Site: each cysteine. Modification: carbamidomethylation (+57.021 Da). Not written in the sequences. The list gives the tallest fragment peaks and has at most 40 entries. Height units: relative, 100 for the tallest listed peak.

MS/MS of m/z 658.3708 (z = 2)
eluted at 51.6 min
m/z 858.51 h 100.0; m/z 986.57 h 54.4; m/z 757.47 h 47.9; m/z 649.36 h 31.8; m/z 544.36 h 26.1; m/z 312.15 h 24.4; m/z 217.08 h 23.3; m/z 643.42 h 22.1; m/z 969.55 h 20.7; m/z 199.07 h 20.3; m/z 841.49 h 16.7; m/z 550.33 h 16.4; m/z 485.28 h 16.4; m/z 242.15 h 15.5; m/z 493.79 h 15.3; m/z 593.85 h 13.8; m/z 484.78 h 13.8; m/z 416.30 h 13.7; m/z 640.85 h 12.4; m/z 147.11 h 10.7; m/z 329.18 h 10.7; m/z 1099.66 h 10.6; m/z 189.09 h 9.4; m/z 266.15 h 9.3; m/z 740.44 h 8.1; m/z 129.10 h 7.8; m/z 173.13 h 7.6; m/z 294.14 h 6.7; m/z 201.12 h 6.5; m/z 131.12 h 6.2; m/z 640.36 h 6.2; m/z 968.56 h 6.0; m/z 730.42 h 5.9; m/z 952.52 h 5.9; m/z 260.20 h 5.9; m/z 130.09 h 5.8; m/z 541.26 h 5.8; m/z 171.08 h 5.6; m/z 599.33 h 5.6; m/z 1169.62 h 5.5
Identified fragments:
y(1) +K	147.11
y(2) +L	260.20
y(3) +R	416.30
y(4) +Q	544.36
y(5) +V	643.42
y(6) +N	757.47
y(7) +T	858.51
y(8) +Q	986.57
y(8)^2+	493.79
y(9) +L	1099.66
y(9)^2+	550.33
y(10)^2+ +S	593.85
b(2) +ES	217.08
b(10)	1169.62
y(1)-H2O	129.10
y(1)-NH3	130.09
y(6)-NH3	740.44
y(7)-NH3	841.49
y(8)-H2O	968.56
y(8)-NH3	969.55
y(8)-H2O^2+	484.78
y(8)-NH3^2+	485.28
b(2)-H2O	199.07
b(3)-H2O	312.15
b(5)-H2O	541.26
a(2)	189.09
parent-H2O^2+	649.36
int. SL-CO	173.13
int. SL	201.12
int. LQ	242.15
int. SLQ	329.18
What it could be:
  ESLQTNVQRLK	high, 99%
Mods: none
Molecular formula: C55H98N18O19
Monoisotopic mass: 1314.7256 Da
Error: +1.1 ppm
Taxon: Trichoplusia ni
Peptide ends: one end was not made by the enzyme

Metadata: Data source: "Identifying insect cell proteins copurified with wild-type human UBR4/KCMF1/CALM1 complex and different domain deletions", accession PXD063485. Species: Trichoplusia ni. Sample conditions: strain: High Five cells; material: purified recombinant human UBR4/KCMF1/CALM1 complex with copurified insect proteins; extract: HisTrap affinity and size-exclusion purification. The proteins underwent trypsin digestion. Instrument: Orbitrap Exploris 480, HCD.